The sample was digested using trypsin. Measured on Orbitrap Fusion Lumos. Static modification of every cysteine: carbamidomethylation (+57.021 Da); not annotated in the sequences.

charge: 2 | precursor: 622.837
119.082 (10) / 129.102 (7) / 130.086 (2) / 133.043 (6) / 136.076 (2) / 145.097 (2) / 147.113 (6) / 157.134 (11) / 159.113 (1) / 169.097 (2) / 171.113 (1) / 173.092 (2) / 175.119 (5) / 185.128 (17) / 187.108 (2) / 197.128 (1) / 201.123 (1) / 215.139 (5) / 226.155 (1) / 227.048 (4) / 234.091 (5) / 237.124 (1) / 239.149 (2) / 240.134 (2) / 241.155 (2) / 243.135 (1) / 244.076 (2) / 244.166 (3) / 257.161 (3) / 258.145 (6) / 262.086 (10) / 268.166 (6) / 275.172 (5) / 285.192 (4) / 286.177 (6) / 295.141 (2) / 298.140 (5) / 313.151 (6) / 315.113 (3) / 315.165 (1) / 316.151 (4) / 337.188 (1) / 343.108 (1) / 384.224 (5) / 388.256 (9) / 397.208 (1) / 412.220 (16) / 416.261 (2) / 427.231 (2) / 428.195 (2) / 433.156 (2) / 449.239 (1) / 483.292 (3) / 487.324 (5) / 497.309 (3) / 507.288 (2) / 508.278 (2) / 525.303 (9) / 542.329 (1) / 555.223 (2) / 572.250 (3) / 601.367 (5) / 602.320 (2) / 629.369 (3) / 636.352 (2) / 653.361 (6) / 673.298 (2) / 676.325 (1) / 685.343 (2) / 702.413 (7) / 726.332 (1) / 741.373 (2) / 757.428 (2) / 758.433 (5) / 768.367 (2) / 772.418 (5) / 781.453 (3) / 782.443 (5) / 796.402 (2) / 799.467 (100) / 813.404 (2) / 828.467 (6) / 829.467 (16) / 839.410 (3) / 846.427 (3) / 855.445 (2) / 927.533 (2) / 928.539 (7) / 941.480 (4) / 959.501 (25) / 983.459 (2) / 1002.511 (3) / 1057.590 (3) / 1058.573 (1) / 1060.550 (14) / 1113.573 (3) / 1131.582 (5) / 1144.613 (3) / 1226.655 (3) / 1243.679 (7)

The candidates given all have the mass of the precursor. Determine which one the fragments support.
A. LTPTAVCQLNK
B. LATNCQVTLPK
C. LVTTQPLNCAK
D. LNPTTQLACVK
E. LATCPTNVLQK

LATCPTNVLQK, listed as E.

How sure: very strong
Annotated peaks: y1-H2O = 129.102; y1-NH3 = 130.086; immonium C(cam) = 133.043; int. AT-CO = 145.097; y1 = 147.113; a2 = 157.134; int. AT = 173.092; b2 = 185.128; int. TC-CO = 234.091; int. TC-H2O = 244.076; y2-H2O = 257.161; y2-NH3 = 258.145; int. TC = 262.086; b3-H2O = 268.166; y2 = 275.172; b3 = 286.177; int. PTN-H2O = 295.141; int. PTN = 313.151; int. TNV = 315.165; y3 = 388.256; int. PTNV = 412.220; b4-H2O = 428.195; y4 = 487.324; int. PTNVL = 525.303; y5 = 601.367; int. PTNVLQ = 653.361; y6 = 702.413; y7-H2O = 781.453; y7-NH3 = 782.443; y7 = 799.467; b8-H2O = 839.410; y8-H2O = 941.480; y8 = 959.501; y9 = 1060.550; y10-H2O = 1113.573; y10 = 1131.582